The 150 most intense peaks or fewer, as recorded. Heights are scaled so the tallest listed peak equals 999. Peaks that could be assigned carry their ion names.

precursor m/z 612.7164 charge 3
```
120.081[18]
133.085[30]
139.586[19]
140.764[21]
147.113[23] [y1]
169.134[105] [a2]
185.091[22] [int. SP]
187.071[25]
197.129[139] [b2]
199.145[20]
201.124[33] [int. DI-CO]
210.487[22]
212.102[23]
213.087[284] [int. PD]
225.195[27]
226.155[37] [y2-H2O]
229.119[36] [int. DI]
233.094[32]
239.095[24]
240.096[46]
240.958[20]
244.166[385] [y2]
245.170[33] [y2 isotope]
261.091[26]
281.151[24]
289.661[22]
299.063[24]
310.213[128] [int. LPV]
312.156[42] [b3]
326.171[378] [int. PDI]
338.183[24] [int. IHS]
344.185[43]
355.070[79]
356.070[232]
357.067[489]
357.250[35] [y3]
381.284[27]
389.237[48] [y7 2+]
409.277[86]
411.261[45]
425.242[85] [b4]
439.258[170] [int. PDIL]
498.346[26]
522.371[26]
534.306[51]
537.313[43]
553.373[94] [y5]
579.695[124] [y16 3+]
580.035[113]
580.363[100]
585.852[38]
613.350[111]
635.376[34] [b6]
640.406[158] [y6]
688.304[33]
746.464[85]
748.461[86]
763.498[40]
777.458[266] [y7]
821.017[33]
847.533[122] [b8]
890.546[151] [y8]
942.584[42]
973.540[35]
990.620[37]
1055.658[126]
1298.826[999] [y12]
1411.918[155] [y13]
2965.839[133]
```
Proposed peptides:
1) VPDILPVLVIHSPVLPK | 99%
Mods: none
Formula: C89H150N20O21
Intensity explained: 61%
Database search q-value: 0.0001
Source protein: Eukaryotic translation initiation factor 2D (LOC113502877, A0A7E5WI95)
Location: 89-105
Species: Trichoplusia ni
Measured neutral mass: 1835.127 Da

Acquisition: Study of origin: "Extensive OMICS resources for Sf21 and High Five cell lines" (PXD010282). The study's record names Spodoptera frugiperda and Trichoplusia ni. Recorded for this sample: strain: High Five; material: cells; extract: tryptic peptides, high pH reversed-phase prefractionated; method: MaxQuant Andromeda peak list, HCD FTMS. Digestion of the proteins employed trypsin. Fragments with a clear isotope pattern were recalculated as singly charged ions.